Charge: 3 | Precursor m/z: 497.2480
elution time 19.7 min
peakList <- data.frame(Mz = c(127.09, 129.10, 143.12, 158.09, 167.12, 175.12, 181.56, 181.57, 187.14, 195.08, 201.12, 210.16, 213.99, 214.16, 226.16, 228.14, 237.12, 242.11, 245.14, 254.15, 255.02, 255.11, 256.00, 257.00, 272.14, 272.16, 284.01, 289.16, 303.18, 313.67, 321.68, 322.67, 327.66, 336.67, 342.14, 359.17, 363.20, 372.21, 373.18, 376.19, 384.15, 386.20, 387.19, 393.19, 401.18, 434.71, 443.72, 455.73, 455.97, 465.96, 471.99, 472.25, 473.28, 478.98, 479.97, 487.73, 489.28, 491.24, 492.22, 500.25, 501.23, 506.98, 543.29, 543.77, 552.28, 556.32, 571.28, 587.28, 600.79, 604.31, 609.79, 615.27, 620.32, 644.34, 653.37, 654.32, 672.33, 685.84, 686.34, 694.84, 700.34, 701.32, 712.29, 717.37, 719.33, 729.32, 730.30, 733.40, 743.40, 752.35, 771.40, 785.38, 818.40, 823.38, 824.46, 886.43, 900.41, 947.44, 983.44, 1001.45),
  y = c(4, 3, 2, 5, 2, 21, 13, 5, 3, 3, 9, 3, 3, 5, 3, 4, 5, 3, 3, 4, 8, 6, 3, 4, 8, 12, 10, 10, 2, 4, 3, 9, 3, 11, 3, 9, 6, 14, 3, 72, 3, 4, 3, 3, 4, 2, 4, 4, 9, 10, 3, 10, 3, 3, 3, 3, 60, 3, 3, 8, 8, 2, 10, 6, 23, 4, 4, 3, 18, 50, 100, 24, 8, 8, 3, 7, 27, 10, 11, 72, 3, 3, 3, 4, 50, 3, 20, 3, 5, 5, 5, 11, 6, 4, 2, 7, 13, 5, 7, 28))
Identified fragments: 609.79 -> y10 2+; 376.19 -> y3; 694.84 -> y11 2+; 489.28 -> y4; 719.33 -> y6; 604.31 -> y5; 1001.45 -> b8; 672.33 -> b5; 552.28 -> y9 2+; 175.12 -> y1; 600.79 -> y10-H2O 2+; 272.16 -> b2; 686.34 -> y11-NH3 2+; 336.67 -> b5 2+; 472.25 -> y4-NH3; 685.84 -> y11-H2O 2+; 289.16 -> y2; 543.29 -> b4; 201.12 -> LS internal; 359.17 -> y3-NH3; 644.34 -> a5; 272.14 -> y2-NH3; 500.25 -> DREV internal; 501.23 -> b8 2+; 983.44 -> b8-H2O; 886.43 -> b7; 654.32 -> b5-H2O; 818.40 -> y7; 947.44 -> y8; 158.09 -> y1-NH3; 771.40 -> b6; 743.40 -> a6; 571.28 -> K[Acetyl]DRE internal; 254.15 -> b2-H2O; 443.72 -> b7 2+; 386.20 -> b6 2+; 401.18 -> DRE internal; 701.32 -> y6-H2O; 491.24 -> prec-H2O 3+; 587.28 -> y5-NH3; 327.66 -> b5-H2O 2+; 492.22 -> b8-H2O 2+; 245.14 -> y4 2+; 387.19 -> b3; 143.12 -> K(ac) immonium; 434.71 -> b7-H2O 2+
Leading candidate: TK[Acetyl]DREVDDLSNR (0.95)
Modifications: acetylation on K2
Matched intensity: 71%
Taxon: Saccharomyces cerevisiae
Order taken from the database: none

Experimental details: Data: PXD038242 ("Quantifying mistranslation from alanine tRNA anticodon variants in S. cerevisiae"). The sample was sourced from Saccharomyces cerevisiae. The sample: material: cells; medium: medium lacking leucine and uracil. Digested with trypsin. Spectra were acquired by HCD fragmentation; the instrument was Orbitrap Eclipse.